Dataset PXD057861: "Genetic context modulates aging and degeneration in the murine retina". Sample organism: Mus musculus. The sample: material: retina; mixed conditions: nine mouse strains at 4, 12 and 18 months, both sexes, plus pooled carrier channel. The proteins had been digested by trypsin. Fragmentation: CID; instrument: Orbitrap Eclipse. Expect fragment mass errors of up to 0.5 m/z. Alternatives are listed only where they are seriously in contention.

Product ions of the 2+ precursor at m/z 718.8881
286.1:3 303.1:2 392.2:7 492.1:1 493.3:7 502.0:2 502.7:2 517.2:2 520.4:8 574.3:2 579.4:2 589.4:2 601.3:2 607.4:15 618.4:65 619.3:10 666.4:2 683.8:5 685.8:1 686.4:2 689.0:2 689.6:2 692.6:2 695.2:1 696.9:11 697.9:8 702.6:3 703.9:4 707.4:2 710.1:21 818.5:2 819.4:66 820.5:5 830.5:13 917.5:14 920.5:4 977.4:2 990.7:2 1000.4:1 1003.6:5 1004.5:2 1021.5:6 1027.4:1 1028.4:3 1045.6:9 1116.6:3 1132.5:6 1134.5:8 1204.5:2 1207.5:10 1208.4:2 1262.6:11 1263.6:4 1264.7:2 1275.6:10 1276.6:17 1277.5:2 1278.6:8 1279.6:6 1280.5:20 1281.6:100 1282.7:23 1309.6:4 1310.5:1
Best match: (+304.21)-SQSPDTTIQR (near certain)
Chemical formula: C53[13C]7H102N16[15N]2O22; Error: +1.7 ppm; Share of listed intensity explained: 49%; Bonds covered: 8 of 9; From protein: Transportin-1 (Tnpo1, Q8BFY9); Order not shown by the fragments: P4-D5
Annotation:
286.1 3 y2-NH3
303.1 2 n/a
392.2 7 b1
492.1 1 n/a
493.3 7 n/a
502.0 2 n/a
502.7 2 n/a
517.2 2 n/a
520.4 8 b2
574.3 2 n/a
579.4 2 n/a
589.4 2 n/a
601.3 2 n/a
607.4 15 b3
618.4 65 y5
619.3 10 y5 13C
666.4 2 n/a
683.8 5 n/a
685.8 1 n/a
686.4 2 b4-H2O
689.0 2 n/a
689.6 2 n/a
692.6 2 n/a
695.2 1 n/a
696.9 11 n/a
697.9 8 n/a
702.6 3 n/a
703.9 4 n/a
707.4 2 n/a
710.1 21 parent-H2O++
818.5 2 n/a
819.4 66 b5
820.5 5 b5 13C
830.5 13 y7
917.5 14 y8
920.5 4 b6
977.4 2 n/a
990.7 2 n/a
1000.4 1 n/a
1003.6 5 b7-H2O
1004.5 2 n/a
1021.5 6 b7
1027.4 1 n/a
1028.4 3 y9-NH3
1045.6 9 y9
1116.6 3 b8-H2O
1132.5 6 n/a
1134.5 8 b8
1204.5 2 n/a
1207.5 10 n/a
1208.4 2 n/a
1262.6 11 b9
1263.6 4 b9 13C
1264.7 2 n/a
1275.6 10 n/a
1276.6 17 n/a
1277.5 2 n/a
1278.6 8 n/a
1279.6 6 n/a
1280.5 20 n/a
1281.6 100 n/a
1282.7 23 n/a
1309.6 4 n/a
1310.5 1 n/a